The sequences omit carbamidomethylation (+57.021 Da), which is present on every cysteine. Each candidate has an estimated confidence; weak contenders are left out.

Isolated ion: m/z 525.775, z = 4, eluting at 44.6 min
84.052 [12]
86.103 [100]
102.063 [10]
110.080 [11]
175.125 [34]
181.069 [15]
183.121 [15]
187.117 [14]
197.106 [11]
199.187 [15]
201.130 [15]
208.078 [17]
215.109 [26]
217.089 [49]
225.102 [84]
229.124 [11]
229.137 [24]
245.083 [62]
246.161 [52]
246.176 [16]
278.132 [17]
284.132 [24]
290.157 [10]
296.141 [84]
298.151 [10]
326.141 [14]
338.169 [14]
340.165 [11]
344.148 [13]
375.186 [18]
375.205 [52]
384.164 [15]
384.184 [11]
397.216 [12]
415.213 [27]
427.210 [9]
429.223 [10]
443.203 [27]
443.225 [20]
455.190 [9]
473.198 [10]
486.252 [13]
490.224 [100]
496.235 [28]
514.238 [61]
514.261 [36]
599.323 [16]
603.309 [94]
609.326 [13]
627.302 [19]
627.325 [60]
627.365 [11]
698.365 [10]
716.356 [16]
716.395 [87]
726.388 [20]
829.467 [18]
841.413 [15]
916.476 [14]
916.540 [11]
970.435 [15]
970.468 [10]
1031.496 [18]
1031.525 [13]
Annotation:
| m/z | ion |
|---|---|
| 175.125 | y1 |
| 246.161 | y2 |
| 375.205 | y3 |
| 490.224 | y4 |
| 603.309 | y5 |
| 716.395 | y6 |
| 829.467 | y7 |
| 916.540 | y8 |
| 1031.525 | y9 |
| 225.102 | b2 |
| 296.141 | b3 |
| 443.203 | b4 |
| 514.238 | b5 |
| 627.325 | b6 |
| 726.388 | b7 |
| 841.413 | b8 |
| 970.468 | b9 |
| 229.124 | y2-NH3 |
| 473.198 | y4-NH3 |
| 698.365 | y6-H2O |
| 278.132 | b3-H2O |
| 496.235 | b5-H2O |
| 609.326 | b6-H2O |
| 627.302 | b12-H2O++ |
| 197.106 | a2 |
| 415.213 | a4 |
| 486.252 | a5 |
| 599.323 | a6 |
| 344.148 | internal VDE |
| 427.210 | internal HAFA |
Top candidate: SHAFAIVDEVDSILIDEAR
How sure: secure, 99%
Modifications: none | Elemental formula: C92H146N24O32 | Explained intensity: 60% | Bond coverage: 17 of 18 | Protein match: Protein translocase subunit SecA (secA, O25475) | Organism: Helicobacter pylori | Observed mass: 2099.071 Da | Order taken from the database: S1-H2

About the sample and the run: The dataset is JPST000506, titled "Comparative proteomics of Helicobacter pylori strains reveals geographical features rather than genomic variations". Sample details: organism: Helicobacter pylori. Proteolysis was carried out with trypsin.